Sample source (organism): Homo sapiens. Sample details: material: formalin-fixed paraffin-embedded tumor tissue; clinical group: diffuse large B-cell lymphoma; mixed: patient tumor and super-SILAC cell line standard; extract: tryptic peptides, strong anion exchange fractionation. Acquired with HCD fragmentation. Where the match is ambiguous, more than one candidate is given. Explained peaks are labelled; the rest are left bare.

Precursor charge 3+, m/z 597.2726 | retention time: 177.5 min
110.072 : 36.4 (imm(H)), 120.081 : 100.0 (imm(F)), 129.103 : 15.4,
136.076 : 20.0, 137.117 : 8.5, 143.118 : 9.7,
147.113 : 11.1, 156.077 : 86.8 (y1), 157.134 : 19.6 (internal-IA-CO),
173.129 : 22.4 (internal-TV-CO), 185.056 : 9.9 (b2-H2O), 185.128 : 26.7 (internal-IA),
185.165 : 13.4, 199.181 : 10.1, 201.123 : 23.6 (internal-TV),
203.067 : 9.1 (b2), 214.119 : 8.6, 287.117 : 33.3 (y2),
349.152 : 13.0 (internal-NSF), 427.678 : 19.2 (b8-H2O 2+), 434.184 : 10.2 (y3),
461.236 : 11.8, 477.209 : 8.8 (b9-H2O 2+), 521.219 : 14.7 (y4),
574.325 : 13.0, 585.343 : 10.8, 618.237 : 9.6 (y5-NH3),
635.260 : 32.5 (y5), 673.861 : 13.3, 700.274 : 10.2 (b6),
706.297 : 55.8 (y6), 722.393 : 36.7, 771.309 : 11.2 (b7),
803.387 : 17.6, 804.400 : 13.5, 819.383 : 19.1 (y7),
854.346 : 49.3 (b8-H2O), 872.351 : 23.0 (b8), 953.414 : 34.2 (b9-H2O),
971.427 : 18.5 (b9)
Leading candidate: N[Deamidated]SVC[Carbamidomethyl]HTATVIANSFMH (high)
Elemental formula: C75H116N22O25S2
Theoretical neutral mass: 1788.7923 Da
Matched intensity: 77%
Measured neutral mass: 1788.796 Da
Order not shown by the fragments: N1-S2, V3-T6